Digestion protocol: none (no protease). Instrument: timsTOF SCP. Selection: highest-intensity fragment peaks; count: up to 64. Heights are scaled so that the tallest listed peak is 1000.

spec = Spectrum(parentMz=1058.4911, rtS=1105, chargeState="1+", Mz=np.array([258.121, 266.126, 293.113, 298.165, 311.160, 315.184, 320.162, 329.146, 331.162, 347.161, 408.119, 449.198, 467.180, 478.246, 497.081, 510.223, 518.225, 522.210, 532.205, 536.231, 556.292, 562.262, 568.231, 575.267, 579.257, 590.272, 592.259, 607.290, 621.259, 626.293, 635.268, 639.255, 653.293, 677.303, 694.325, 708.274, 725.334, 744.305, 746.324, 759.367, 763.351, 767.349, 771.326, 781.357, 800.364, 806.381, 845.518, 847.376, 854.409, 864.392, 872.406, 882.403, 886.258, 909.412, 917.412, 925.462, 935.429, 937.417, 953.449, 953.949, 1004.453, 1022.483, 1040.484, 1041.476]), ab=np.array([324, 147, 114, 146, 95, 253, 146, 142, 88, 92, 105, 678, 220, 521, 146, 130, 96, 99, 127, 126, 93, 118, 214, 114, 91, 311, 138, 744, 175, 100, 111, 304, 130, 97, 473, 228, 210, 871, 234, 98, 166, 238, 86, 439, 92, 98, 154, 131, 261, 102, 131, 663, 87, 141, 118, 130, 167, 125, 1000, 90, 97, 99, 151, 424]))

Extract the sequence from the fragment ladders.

The precursor appears at m/z 1058.4911 with charge 1+; its neutral mass is 1057.484 Da.

b series from the N-terminal end, starting value H+ (1.007):
b2 315.184: +314.177 = a gap, perhaps K + W
b3 478.246: +163.062 = Y
b4 607.290: +129.044 = E
b5 694.325: +87.035 = S
b6 781.357: +87.032 = S
b7 882.403: +101.046 = T
b8 953.449: +71.046 = A
MH+ - H2O - last b ion: 87.03 = S

That gives (314.177 Da)YESSTAS; these steps do not settle the rest.

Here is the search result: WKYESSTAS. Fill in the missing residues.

314.177 = WK (calculated 314.174)
Whole peptide: calculated 1057.472 Da, measured 1057.484.

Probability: 0.99
What each peak is: 293.113 int. YE, 315.184 b(2), 347.161 y(4)-H2O, 467.180 int. YESS, 478.246 b(3), 590.272 b(4)-NH3, 607.290 b(4), 677.303 b(5)-NH3, 694.325 b(5), 744.305 y(7), 763.351 b(6)-H2O, 781.357 b(6), 854.409 y(8)-H2O, 864.392 b(7)-H2O, 872.406 y(8), 882.403 b(7), 935.429 b(8)-H2O, 953.449 b(8), 1040.484 parent-H2O, 1041.476 parent-NH3